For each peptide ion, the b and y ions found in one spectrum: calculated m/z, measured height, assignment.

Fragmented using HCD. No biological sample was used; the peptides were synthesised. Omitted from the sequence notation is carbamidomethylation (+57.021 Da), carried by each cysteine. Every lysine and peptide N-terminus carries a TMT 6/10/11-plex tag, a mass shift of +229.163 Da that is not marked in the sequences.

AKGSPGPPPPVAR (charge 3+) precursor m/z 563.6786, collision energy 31
175.12 41.0% [y1], 246.16 2.0% [y2], 270.17 2.0% [y5 2+], 301.21 5.0% [b1], 318.70 9.0% [y6 2+], 329.74 10.0% [b2 2+], 358.25 8.0% [b3 2+], 367.22 32.0% [y7 2+], 401.76 100.0% [b4 2+], 442.28 4.0% [y4],
444.26 15.0% [y9 2+], 450.29 2.0% [b5 2+], 478.80 98.0% [b6 2+], 527.33 27.0% [b7 2+], 539.33 18.0% [y5], 575.85 30.0% [b8 2+], 624.38 5.0% [b9 2+], 636.38 38.0% [y6], 694.91 11.0% [y12 2+], 715.49 2.0% [b3],
722.44 23.0% [b11 2+], 733.44 27.0% [y7], 757.96 21.0% [b12 2+], 790.46 17.0% [y8], 802.52 19.0% [b4], 887.51 55.0% [y9], 956.59 17.0% [b6], 974.54 4.0% [y10], 1031.56 8.0% [y11]

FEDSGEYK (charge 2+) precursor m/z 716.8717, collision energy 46
376.28 52.0% [y1], 377.24 54.0% [b1], 506.28 44.0% [b2], 539.34 42.0% [y2], 621.31 100.0% [b3], 668.38 8.0% [y3], 708.34 20.0% [b4], 725.40 12.0% [y4], 765.36 26.0% [b5], 812.44 22.0% [y5],
894.40 24.0% [b6], 927.46 7.0% [y6], 1056.50 4.0% [y7], 1057.47 6.0% [b7]

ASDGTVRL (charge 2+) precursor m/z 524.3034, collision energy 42
132.10 7.0% [y1], 288.20 11.0% [y2], 301.21 30.0% [b1], 387.27 7.0% [y3], 388.24 19.0% [b2], 458.76 26.0% [b7 2+], 488.32 2.0% [y4], 503.27 100.0% [b3], 545.34 98.0% [y5], 560.29 41.0% [b4],
660.37 5.0% [y6], 661.34 92.0% [b5], 747.40 12.0% [y7], 760.40 22.0% [b6]

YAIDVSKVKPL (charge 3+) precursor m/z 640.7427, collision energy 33
132.10 1.0% [y1], 229.15 6.0% [y2], 393.23 15.0% [b1], 464.27 9.0% [b2], 521.87 3.0% [y5 2+], 577.35 7.0% [b3], 586.41 11.0% [y3], 614.92 100.0% [y7 2+], 618.37 19.0% [b7 2+], 667.91 15.0% [b8 2+],
672.44 11.0% [y8 2+], 685.48 6.0% [y4], 692.38 53.0% [b4], 728.98 10.0% [y9 2+], 764.50 23.0% [y10 2+], 791.45 5.0% [b5], 846.54 23.0% [b9 2+]

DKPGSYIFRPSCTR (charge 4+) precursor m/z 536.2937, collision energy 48
175.12 63.0% [y1], 276.17 14.0% [y2], 310.64 4.0% [y5 2+], 345.20 66.0% [b1], 351.73 31.0% [b2 2+], 388.70 4.0% [y6 2+], 428.77 32.0% [b4 2+], 436.20 10.0% [y3], 472.28 76.0% [b5 2+], 523.23 22.0% [y4],
553.82 44.0% [b6 2+], 599.99 4.0% [y13 3+], 600.30 5.0% [y9 2+], 610.36 16.0% [b7 2+], 620.28 100.0% [y5], 672.33 7.0% [y11 2+], 683.89 5.0% [b8 2+], 702.46 5.0% [b2], 720.86 14.0% [y12 2+], 943.56 3.0% [b5]

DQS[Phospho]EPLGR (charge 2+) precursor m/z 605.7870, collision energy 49
175.12 89.0% [y1], 232.14 21.0% [y2], 345.20 76.0% [b1], 442.28 100.0% [y4], 473.26 38.0% [b2], 571.32 5.0% [y5]

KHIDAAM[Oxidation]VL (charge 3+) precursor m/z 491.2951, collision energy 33
132.10 7.0% [y1], 231.17 7.0% [y2], 362.75 2.0% [b2 2+], 419.29 3.0% [b3 2+], 476.80 17.0% [b4 2+], 512.32 22.0% [b5 2+], 547.84 100.0% [b6 2+], 621.36 72.0% [b7 2+], 670.89 7.0% [b8 2+]

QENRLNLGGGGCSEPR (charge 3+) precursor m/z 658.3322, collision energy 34
175.12 8.0% [y1], 272.17 100.0% [y2], 358.23 4.0% [b1], 379.21 6.0% [b4 2+], 487.27 7.0% [b2], 492.77 4.0% [b6 2+], 549.32 2.0% [b7 2+], 577.83 2.0% [b8 2+], 601.31 1.0% [b3], 606.34 2.0% [b9 2+],
634.85 1.0% [b10 2+], 663.36 2.0% [b11 2+], 743.38 4.0% [b12 2+], 743.86 8.0% [y14 2+], 762.32 1.0% [y7], 786.89 5.0% [b13 2+], 808.38 2.0% [y15 2+], 819.34 2.0% [y8], 851.41 37.0% [b14 2+], 876.36 5.0% [y9],
899.94 2.0% [b15 2+], 989.45 1.0% [y10], 1103.49 1.0% [y11]